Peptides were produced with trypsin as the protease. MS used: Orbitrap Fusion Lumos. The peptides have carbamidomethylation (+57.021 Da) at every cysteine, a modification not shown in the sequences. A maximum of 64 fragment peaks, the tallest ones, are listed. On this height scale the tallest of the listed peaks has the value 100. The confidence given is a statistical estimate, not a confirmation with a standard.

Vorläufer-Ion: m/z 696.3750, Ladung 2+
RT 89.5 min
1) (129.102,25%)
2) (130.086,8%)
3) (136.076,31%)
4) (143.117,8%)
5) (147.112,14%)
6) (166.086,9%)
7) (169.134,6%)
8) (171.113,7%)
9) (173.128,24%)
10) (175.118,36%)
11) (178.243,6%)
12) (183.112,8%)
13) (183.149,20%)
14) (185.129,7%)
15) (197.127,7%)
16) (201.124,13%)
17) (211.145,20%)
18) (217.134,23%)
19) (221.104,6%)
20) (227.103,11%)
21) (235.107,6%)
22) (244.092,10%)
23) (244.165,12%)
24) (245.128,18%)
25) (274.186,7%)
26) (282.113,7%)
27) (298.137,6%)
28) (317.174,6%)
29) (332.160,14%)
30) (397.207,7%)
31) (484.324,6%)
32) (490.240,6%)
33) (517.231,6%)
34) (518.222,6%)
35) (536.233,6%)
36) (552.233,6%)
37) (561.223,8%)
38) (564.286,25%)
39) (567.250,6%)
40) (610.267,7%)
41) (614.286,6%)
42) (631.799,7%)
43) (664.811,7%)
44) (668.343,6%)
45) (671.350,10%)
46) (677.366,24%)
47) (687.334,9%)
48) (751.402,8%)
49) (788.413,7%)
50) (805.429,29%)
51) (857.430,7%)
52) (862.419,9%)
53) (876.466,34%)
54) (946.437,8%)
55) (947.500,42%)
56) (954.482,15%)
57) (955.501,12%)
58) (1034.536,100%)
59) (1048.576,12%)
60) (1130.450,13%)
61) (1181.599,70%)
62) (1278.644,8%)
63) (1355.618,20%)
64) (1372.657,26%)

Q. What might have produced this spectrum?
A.
  LPFSAAQIGNAFR, 99%

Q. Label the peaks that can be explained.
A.
int. IG-28 143.117
int. IG 171.113
y1 175.118
a2 183.149
b2 211.145
int. PF-28 217.134
int. FS 235.107
int. PF 245.128
int. PFS 332.160
y4-17 490.240
y5 564.286
y6 677.366
y7 805.429
y8 876.466
y9 947.500
y10 1034.536
y11 1181.599
y12 1278.644